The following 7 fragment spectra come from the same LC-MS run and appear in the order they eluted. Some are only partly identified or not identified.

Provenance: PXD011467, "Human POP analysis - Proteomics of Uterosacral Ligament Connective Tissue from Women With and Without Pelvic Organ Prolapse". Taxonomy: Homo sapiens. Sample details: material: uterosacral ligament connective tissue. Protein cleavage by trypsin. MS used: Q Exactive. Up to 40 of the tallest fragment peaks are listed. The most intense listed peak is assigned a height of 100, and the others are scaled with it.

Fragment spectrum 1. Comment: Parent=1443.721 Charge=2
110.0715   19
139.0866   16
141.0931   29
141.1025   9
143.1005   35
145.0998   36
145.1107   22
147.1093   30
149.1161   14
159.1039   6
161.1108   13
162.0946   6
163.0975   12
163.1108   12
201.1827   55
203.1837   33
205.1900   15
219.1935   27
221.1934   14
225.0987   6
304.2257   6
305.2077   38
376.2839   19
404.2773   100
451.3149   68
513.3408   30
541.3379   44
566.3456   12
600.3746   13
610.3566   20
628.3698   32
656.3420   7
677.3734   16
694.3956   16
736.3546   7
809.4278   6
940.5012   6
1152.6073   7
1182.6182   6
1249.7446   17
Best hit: (itraq8)-VHSPSGALEEC(cam)YVTEIDQDK(itraq8) at M+1 (almost certain, 99%)
Annotated peaks: y(1) = 451.31 | y(2) = 566.35 | y(3) = 694.40 | y(4) = 809.43 | y(7) = 1152.61 | b(1) = 404.28 | b(2) = 541.34 | b(3) = 628.37 | b(7) = 940.50 | b(9) = 1182.62 | b(10)^2 = 656.34 | b(11)^2 = 736.35 | y(3)-NH3 = 677.37 | b(3)-H2O = 610.36 | a(1) = 376.28 | a(2) = 513.34 | a(3) = 600.37 | internal HS = 225.10 | imm H = 110.07

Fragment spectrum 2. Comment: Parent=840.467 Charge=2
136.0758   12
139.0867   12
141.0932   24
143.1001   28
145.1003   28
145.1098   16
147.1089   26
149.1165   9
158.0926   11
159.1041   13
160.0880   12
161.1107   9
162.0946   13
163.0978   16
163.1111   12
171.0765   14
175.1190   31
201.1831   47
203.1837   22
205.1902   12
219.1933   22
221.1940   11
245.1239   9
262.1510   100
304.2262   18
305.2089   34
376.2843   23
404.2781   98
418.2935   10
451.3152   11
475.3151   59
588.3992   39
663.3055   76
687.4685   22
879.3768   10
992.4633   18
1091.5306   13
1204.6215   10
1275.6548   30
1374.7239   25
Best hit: (itraq8)-VALVITDGQTDSR at M+1 (almost certain, 99%)
Annotated peaks: y(1) = 175.12 | y(2) = 262.15 | y(6) = 663.31 | y(8) = 879.38 | y(9) = 992.46 | y(10) = 1091.53 | y(11) = 1204.62 | y(12) = 1275.65 | b(1) = 404.28 | b(2) = 475.32 | b(3) = 588.40 | b(4) = 687.47 | y(1)-NH3 = 158.09 | y(2)-NH3 = 245.12 | a(1) = 376.28

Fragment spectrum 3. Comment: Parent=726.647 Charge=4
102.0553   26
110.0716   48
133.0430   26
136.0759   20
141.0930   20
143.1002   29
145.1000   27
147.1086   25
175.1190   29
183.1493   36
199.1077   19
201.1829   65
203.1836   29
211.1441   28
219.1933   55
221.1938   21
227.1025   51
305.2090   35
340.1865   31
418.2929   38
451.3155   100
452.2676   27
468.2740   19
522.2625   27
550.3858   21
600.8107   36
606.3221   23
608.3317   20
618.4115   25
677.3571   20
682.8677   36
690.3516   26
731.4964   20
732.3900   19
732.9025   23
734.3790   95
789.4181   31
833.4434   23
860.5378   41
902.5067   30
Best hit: (itraq8)-GC(cam)PAVLPIDHVYGTLGIVGATTTQR at M+3 (highly likely, 90%)
Annotated peaks: y(1) = 175.12 | y(5) = 606.32 | y(6) = 677.36 | y(7) = 734.38 | y(8) = 833.44 | b(2) = 522.26 | b(4) = 690.35 | b(5) = 789.42 | b(6) = 902.51 | b(10)^2 = 682.87 | b(11)^2 = 732.39 | imm H = 110.07 | imm C(cam) = 133.04 | imm Y = 136.08

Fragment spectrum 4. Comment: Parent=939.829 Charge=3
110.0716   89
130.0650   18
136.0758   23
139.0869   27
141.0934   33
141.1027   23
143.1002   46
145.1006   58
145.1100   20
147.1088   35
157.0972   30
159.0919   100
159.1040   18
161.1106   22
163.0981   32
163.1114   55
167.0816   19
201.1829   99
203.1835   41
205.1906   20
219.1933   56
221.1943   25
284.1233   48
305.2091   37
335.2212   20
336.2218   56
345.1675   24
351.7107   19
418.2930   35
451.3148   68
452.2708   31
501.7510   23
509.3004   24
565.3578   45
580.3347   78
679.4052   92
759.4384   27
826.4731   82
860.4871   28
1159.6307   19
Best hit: (itraq8)-FGAVFLWDSGSSVGEITGHNK(itraq8) at M+1 (almost certain, 99%)
Annotated peaks: y(1) = 451.31 | y(2) = 565.36 | y(3)^2 = 351.71 | y(4) = 759.44 | y(5) = 860.49 | y(8) = 1159.63 | b(2) = 509.30 | b(3) = 580.33 | b(4) = 679.41 | b(5) = 826.47 | internal VG = 157.10 | imm H = 110.07 | imm W = 159.09 | cleaved tag = 305.21

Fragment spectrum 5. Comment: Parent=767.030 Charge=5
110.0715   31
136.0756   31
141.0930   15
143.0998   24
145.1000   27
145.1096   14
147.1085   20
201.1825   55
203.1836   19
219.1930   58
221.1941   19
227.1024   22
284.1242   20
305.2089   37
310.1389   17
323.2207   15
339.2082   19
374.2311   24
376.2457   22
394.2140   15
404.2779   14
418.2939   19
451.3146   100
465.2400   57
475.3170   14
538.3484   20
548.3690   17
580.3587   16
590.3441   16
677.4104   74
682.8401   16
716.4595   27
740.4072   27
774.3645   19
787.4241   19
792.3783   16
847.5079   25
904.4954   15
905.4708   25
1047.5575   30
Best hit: (itraq8)-AVDQSVLLMK(itraq8)PDAELSASSVYNLLPEK(itraq8) at M+1 (more likely than not, 65%); (itraq8)-AVDQSVLLMK(itraq8)PDAELSASSVYN(deam)LLPEK(itraq8) (less likely, 25%)
Either deamidation, or the instrument picked a heavier isotope.
Annotated peaks (top candidate): y(1) = 451.31 | y(2) = 580.36 | y(3) = 677.41 | y(3)^2 = 339.21 | b(1) = 376.25 | b(2) = 475.32 | b(3) = 590.34 | b(6) = 904.50 | b(10)^2 = 847.51 | b(5)-H2O = 787.42 | internal PDA = 284.12 | imm Y = 136.08 | cleaved tag = 305.21

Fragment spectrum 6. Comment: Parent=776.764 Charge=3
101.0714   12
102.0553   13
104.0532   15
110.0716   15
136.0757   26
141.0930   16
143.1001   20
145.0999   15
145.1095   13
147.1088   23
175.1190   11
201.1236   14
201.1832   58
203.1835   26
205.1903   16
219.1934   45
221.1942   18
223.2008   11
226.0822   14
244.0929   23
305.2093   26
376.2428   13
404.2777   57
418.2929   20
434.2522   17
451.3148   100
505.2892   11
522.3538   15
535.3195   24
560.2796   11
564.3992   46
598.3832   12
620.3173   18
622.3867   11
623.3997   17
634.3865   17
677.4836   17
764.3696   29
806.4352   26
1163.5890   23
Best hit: (itraq8)-VMVGDLEDINEMIIK(itraq8) at M+1 (highly likely, 95%)
Annotated peaks: y(1) = 451.31 | y(2) = 564.40 | y(3) = 677.48 | b(1) = 404.28 | b(2) = 535.32 | b(3) = 634.39 | b(5) = 806.44 | b(8) = 1163.59 | imm E = 102.06 | imm M = 104.05 | cleaved tag = 305.21

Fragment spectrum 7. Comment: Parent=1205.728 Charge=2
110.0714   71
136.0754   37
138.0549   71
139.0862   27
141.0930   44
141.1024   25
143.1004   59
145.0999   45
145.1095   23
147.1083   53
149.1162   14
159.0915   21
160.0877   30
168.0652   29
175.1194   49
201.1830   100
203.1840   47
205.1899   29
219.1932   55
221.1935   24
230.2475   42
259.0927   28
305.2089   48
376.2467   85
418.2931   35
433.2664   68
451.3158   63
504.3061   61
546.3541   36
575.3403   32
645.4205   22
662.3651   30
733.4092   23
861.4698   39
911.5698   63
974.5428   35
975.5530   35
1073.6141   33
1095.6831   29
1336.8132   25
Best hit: (itraq8)-AQASAQLVIQALPSVLINIR at M+1 (almost certain, 99%)
Annotated peaks: y(1) = 175.12 | y(8) = 911.57 | y(10) = 1095.68 | y(12) = 1336.81 | b(1) = 376.25 | b(2) = 504.31 | b(3) = 575.34 | b(4) = 662.37 | b(5) = 733.41 | b(6) = 861.47 | b(7) = 974.54 | b(8) = 1073.61 | cleaved tag = 305.21 | b(7)+i = 975.55